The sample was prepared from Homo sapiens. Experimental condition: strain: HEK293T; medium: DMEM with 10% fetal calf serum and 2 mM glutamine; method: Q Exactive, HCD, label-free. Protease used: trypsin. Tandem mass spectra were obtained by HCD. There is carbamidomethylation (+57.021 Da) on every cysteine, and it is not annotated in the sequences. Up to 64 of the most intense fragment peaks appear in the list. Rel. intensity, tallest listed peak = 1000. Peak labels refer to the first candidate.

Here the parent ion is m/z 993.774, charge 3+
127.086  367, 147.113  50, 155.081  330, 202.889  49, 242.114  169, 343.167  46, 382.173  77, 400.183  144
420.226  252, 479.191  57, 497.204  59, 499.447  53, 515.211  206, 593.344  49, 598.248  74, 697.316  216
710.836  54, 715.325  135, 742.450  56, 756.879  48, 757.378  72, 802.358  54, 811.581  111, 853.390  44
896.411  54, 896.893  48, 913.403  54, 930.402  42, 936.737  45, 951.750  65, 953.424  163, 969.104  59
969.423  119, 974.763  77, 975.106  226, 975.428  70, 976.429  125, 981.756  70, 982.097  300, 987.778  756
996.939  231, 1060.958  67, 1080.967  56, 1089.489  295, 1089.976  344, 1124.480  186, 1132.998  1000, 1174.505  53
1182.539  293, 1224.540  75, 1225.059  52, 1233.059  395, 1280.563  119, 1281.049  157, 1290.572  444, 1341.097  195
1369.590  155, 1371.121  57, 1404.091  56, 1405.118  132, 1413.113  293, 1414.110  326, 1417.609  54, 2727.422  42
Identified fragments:
127.086	a2+
147.113	y1+
155.081	b2+
242.114	b3+
382.173	b5-H2O+
400.183	b5+
420.226	y3+
497.204	b6-H2O+
515.211	b6+
598.248	b7-H2O+
697.316	b8-H2O+
715.325	b8+
802.358	b9+
896.411	y16++
913.403	y26+++
953.424	y17++
969.423	b11-H2O+
974.763	y28+++
987.778	precursor-H2O+++
996.939	y18++
1060.958	y19++
1080.967	y20-NH3++
1089.489	y20++
1124.480	y21-NH3++
1132.998	y21++
1182.539	y22++
1224.540	y23-NH3++
1233.059	y23++
1280.563	b26++
1290.572	y24++
1341.097	y25++
1369.590	y26++
1404.091	y27-H2O++
1413.113	y27++
Potential peptides:
* GPSGTDTVSGQSNSGNNGNNGKEREDSWK - secure, 99%
PTMs: none
Chemical formula: C117H183N41O51
Calculated monoisotopic mass: 2978.2987 Da
Intensity explained: 71%
Bonds covered: 15 of 28
Source protein: Trinucleotide repeat-containing gene 6B protein (TNRC6B, Q9UPQ9)
Location: 430-458
Organism: Homo sapiens
Stretches of unproven order: S14-D26, S27-W28